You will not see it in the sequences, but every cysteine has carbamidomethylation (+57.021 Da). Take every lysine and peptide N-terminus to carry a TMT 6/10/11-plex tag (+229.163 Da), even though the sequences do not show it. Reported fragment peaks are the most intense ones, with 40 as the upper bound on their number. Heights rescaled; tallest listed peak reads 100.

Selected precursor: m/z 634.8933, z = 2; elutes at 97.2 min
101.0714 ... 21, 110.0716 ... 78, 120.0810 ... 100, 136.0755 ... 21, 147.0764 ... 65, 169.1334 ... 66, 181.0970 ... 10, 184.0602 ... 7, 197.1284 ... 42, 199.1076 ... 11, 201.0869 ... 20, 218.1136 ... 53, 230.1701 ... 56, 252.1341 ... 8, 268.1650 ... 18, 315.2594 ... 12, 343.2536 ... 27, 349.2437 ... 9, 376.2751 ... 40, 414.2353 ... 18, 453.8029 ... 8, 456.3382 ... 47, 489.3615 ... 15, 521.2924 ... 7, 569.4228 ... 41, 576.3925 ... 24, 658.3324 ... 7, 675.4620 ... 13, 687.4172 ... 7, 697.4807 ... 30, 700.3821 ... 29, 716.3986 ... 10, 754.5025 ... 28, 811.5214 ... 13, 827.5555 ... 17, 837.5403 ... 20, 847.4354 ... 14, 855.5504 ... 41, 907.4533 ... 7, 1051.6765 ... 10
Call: ILLQGTPVAQ, 99%
Mods: only the fixed ones
Molecular formula: C55[13C]4H102N13[15N]O16
Error: +1.4 ppm
Share of listed intensity explained: 49%
Bond coverage: 8 of 9
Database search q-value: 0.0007
Neutral mass: 1267.772 Da
Residues whose order the peaks leave open: P7-V8
Annotation: 101.07: imm. Q, 147.08: y1+, 201.09: y2-NH3+, 218.11: y2+, 230.17: intact tag, 268.17: int PVA, 315.26: a1+, 343.25: b1+, 414.24: y4+, 456.34: b2+, 569.42: b3+, 697.48: b4+, 754.50: b5+, 827.56: a6+, 837.54: b6-H2O+, 855.55: b6+, 1051.68: b8+

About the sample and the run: The biological source of the sample is Canis lupus familiaris. Recorded for this sample: material: cerebrospinal fluid. Protease used: trypsin. The mass spectrometer used for acquisition was Q Exactive Plus.